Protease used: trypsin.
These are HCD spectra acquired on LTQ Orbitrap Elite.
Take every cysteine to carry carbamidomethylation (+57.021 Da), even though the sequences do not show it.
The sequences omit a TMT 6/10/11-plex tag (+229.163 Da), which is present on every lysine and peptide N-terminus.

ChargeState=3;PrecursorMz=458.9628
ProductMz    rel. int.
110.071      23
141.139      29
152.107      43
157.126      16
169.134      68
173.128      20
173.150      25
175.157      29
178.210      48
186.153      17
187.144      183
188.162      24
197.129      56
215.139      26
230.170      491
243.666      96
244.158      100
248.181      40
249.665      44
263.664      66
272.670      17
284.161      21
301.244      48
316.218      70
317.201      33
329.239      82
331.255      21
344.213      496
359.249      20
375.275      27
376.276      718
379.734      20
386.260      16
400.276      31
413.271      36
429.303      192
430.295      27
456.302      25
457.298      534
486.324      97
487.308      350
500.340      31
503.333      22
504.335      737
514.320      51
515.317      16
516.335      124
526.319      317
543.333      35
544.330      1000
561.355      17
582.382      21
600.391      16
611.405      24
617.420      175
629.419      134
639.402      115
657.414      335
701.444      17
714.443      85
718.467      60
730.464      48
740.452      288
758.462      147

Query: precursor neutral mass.
That works out to 1373.867 Da: (m/z − 1.00728) × 3.

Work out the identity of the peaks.
187.144 (internal LT-CO); 197.129 (internal LT-H2O); 215.139 (internal LT); 230.170 (intact tag); 244.158 (y2-NH3++); 316.218 (a1); 344.213 (b1); 359.249 (y1-NH3); 376.276 (y1); 429.303 (a2); 457.298 (b2); 486.324 (y2-H2O); 487.308 (y2-NH3); 504.335 (y2); 516.335 (y7++); 526.319 (b3-H2O); 544.330 (b3); 600.391 (y3-NH3); 617.420 (y3); 629.419 (a4); 639.402 (b4-H2O); 657.414 (b4); 701.444 (y4-NH3); 718.467 (y4); 730.464 (a5); 740.452 (b5-H2O); 758.462 (b5)

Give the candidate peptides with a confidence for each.
* NLSLTLQK 99%

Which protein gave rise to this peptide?
LIM domain-binding protein 3 (Ldb3, Q9JKS4), residues 75 to 82.

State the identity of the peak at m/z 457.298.
The peak at m/z 457.298 is assigned to b2, which represents the first 2 residues (NL), charge 1+.